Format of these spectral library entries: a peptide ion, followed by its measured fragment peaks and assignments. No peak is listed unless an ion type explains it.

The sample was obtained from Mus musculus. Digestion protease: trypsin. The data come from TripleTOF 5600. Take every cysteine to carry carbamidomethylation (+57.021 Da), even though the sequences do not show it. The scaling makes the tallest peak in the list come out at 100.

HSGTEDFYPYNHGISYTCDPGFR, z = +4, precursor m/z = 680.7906
[110.069, 6] "H immonium"
[120.079, 9] "F immonium"
[136.075, 27] "Y immonium"
[175.119, 3] "y1"
[225.097, 4] "b2"
[252.107, 4] "internal NH"
[276.064, 3] "internal CD"
[365.161, 3] "b4-H2O"
[379.209, 4] "y3"
[459.237, 7] "y4-NH3"
[476.259, 100] "y4"
[512.203, 4] "b5"
[569.248, 6] "b15+++"
[591.281, 6] "y5"
[609.227, 6] "b6-H2O"
[627.237, 32] "b6"
[676.547, 4] "p-NH3++++"
[746.315, 7] "a7"
[751.324, 16] "y6"
[753.302, 4] "b13++"
[756.291, 7] "b7-H2O"
[774.303, 4] "b7"
[852.380, 10] "y7"
[883.379, 3] "y15-H2O++"
[883.897, 4] "y15-NH3++"
[892.381, 11] "y15++"
[937.370, 23] "b8"
[973.944, 3] "y16++"
[1102.461, 4] "y9"
[1506.632, 3] "y13-NH3"
[1523.665, 3] "y13"
[1618.671, 6] "b14"
[1686.735, 7] "y14"
[1687.717, 6] "b15-H2O"
[1705.718, 11] "b15"
[1783.802, 62] "y15"
[1946.853, 4] "y16"
[1969.834, 5] "b17"
[2720.150, 19] "p"
How sure: high

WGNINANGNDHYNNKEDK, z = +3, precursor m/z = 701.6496
[147.114, 19] "y1"
[159.092, 88] "W immonium"
[244.107, 43] "b2"
[262.143, 26] "y2"
[341.126, 41] "b3-NH3"
[391.188, 16] "y3"
[443.238, 20] "a4"
[471.240, 46] "b4"
[639.296, 26] "b6-NH3"
[667.290, 20] "y11++"
[695.975, 100] "p-NH3+++"
[747.370, 19] "y6"
[759.825, 32] "y13++"
[816.855, 34] "y14++"
[873.382, 30] "y15++"
[910.426, 37] "y7"
[921.886, 15] "y16-NH3++"
[958.927, 32] "y17++"
[978.922, 16] "b17++"
[1047.482, 22] "y8"
[1333.572, 15] "y11"
[1447.622, 57] "y12"
[1614.700, 35] "y14-H2O"
[1899.825, 49] "y17-NH3"
How sure: high

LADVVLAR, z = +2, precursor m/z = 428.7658
[112.087, 8] "R-NH3 immonium"
[157.137, 5] "a2"
[175.115, 12] "y1"
[185.131, 9] "b2"
[229.128, 10] "y2-NH3"
[246.160, 8] "y2"
[359.247, 7] "y3"
[419.762, 5] "p-H2O++"
[654.397, 4] "y6-H2O"
[672.405, 49] "y6"
[725.442, 14] "y7-H2O"
[726.433, 4] "y7-NH3"
[743.441, 100] "y7"
How sure: fairly high